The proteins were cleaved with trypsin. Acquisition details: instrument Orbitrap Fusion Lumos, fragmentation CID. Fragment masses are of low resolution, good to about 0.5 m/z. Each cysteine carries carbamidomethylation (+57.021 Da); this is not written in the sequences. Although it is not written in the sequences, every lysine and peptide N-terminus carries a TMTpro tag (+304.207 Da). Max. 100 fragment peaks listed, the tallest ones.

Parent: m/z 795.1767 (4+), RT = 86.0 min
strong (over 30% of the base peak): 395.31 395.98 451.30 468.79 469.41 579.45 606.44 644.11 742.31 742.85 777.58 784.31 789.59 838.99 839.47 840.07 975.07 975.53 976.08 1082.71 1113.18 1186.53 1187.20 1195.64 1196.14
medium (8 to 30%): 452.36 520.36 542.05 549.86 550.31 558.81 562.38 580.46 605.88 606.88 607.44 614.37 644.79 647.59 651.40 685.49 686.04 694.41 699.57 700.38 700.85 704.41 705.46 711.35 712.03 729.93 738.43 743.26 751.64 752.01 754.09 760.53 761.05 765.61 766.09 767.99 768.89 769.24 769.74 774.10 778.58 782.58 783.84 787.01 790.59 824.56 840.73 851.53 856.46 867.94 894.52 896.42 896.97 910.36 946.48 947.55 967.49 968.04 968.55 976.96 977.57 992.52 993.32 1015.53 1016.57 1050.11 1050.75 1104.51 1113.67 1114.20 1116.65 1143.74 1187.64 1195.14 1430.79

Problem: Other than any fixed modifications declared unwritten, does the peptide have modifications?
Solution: Nope.

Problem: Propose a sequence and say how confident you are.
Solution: NTPSPDVTLGTNPGTEDIQFPIQK
Reliability: 99%
Other contenders: none close

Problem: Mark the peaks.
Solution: y4^2 395.31, y1 451.30, y1 13C 452.36, b2 520.36, y2-NH3 562.38, y2 579.45, b4 704.41, b12^2 751.64, y4 789.59, y4 13C 790.59, y12^2 838.99, y14^2 946.48, y15^2 975.07, b7 1015.53, b8 1116.65, b20^2 1195.14